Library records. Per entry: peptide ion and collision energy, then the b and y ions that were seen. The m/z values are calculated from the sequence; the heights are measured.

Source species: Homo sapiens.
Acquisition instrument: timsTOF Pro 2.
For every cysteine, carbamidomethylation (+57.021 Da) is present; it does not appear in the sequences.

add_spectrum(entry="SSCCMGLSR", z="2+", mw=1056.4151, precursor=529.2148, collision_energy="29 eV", msms=[(563.30, 1.000, "y5"), (723.33, 0.855, "y6"), (883.36, 0.776, "y7"), (335.10, 0.589, "b3"), (432.26, 0.509, "y4"), (495.13, 0.308, "b4"), (262.15, 0.243, "y2"), (375.24, 0.238, "y3"), (970.39, 0.234, "y8"), (883.31, 0.229, "b8")])

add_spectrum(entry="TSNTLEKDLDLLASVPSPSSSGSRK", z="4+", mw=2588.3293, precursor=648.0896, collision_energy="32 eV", msms=[(495.25, 1.000, "y10^2"), (989.50, 0.649, "y10"), (708.36, 0.511, "y7"), (892.45, 0.458, "y9"), (621.33, 0.441, "y6"), (403.21, 0.404, "y8^2"), (615.81, 0.388, "b11^2"), (534.30, 0.362, "y5"), (544.79, 0.324, "y11^2"), (805.42, 0.324, "y8"), (889.43, 0.282, "b8"), (588.30, 0.271, "y12^2"), (1002.51, 0.266, "b9"), (646.30, 0.229, "b6"), (1117.54, 0.229, "b10"), (623.82, 0.223, "y13^2"), (1230.62, 0.223, "b11"), (680.36, 0.181, "y14^2")])

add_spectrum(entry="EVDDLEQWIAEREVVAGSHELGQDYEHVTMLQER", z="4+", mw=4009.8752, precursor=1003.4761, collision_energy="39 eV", msms=[(992.96, 1.000, "y16^2"), (856.91, 0.854, "b14^2"), (777.39, 0.764, "y6"), (653.32, 0.743, "y10^2"), (1150.04, 0.618, "y20^2"), (459.17, 0.569, "b4"), (1147.04, 0.465, "b20^2"), (1064.99, 0.458, "y18^2"), (1142.56, 0.438, "y9"), (829.36, 0.396, "b7"), (1353.64, 0.368, "b24^2"), (1203.58, 0.347, "b21^2"), (676.34, 0.319, "y5"), (701.30, 0.319, "b6"), (1015.44, 0.312, "b8"), (571.78, 0.299, "y9^2"), (876.46, 0.299, "y7"), (1199.56, 0.243, "b10"), (1013.52, 0.153, "y8")])

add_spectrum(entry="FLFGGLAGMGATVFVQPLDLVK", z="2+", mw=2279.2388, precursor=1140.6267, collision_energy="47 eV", msms=[(1386.80, 1.000, "y13"), (894.45, 0.669, "b9"), (706.39, 0.581, "b7"), (911.56, 0.536, "y8"), (635.36, 0.500, "b6"), (1022.51, 0.491, "b11"), (684.43, 0.428, "y6"), (1058.62, 0.384, "y9"), (1123.56, 0.375, "b12"), (1574.86, 0.286, "y15"), (522.27, 0.188, "b5"), (1329.78, 0.107, "y12")])

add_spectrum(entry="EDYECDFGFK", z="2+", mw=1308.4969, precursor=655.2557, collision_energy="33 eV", msms=[(613.30, 1.000, "y5"), (773.33, 0.784, "y6"), (408.14, 0.532, "b3"), (294.18, 0.459, "y2"), (902.37, 0.459, "y7"), (351.20, 0.406, "y3"), (1065.43, 0.387, "y8"), (498.27, 0.315, "y4")])